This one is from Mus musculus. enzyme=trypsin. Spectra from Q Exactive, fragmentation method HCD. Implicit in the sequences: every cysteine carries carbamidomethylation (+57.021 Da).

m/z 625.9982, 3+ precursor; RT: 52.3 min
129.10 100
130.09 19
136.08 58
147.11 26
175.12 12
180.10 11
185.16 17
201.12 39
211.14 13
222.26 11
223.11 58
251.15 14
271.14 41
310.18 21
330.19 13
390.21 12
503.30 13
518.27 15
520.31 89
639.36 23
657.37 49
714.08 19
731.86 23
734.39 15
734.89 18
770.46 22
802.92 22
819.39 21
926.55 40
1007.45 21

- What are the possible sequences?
  FK[GG]QVSDMGVIHPLYK
Certainty: very strong, 99%
Next best: n/a

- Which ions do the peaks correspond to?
  129.10 y1-H2O; 130.09 y1-NH3; 136.08 immonium Y; 147.11 y1; 211.14 int(PL); 251.15 int(IH); 310.18 y2; 390.21 b2; 518.27 b3; 520.31 y4; 657.37 y5; 734.89 y13-H2O++; 770.46 y6; 819.39 b6; 926.55 y8; 1007.45 b8

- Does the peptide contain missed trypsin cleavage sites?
  None.

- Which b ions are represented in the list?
  b2, b3, b6 and b8.

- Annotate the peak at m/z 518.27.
  That's b3 at m/z 518.27, in other words the first 3 residues (FKQ), charge 1+.